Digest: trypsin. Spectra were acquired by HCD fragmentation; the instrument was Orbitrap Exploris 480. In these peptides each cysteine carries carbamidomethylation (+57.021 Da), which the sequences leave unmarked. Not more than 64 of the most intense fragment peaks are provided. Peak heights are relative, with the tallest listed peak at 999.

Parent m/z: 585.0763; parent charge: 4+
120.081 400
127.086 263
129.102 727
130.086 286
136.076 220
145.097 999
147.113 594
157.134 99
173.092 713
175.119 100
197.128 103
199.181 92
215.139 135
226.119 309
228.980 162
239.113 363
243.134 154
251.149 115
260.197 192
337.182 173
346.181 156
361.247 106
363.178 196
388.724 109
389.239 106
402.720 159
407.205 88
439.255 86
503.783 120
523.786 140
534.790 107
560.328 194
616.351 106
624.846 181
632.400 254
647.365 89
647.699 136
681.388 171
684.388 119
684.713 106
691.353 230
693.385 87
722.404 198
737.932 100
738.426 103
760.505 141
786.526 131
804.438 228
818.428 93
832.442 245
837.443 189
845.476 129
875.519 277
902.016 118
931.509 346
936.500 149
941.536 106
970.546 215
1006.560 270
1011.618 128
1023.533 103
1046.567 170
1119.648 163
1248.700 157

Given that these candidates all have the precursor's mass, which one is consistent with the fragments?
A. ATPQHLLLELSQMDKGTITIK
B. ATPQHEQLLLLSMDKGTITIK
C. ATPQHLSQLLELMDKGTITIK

C.

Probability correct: 0.99
Annotated peaks:
y1: 147.113
y2: 260.197
y3: 361.247
y6: 632.400
y8: 875.519
y9: 1006.560
y9^2+: 503.783
y10: 1119.648
y10^2+: 560.328
y11: 1248.700
y11^2+: 624.846
y12^2+: 681.388
y13^2+: 737.932
y15^2+: 845.476
y16^2+: 902.016
y17^2+: 970.546
y17^3+: 647.365
y19^3+: 722.404
b2: 173.092
y1-H2O: 129.102
y1-NH3: 130.086
a2: 145.097
internal-TI-H2O: 197.128
internal-TI: 215.139
internal-PQ: 226.119
internal-LE: 243.134
internal-HL: 251.149
internal-PQH: 363.178
internal-PQHLSQ: 691.353
y17^3+ isotope: 647.699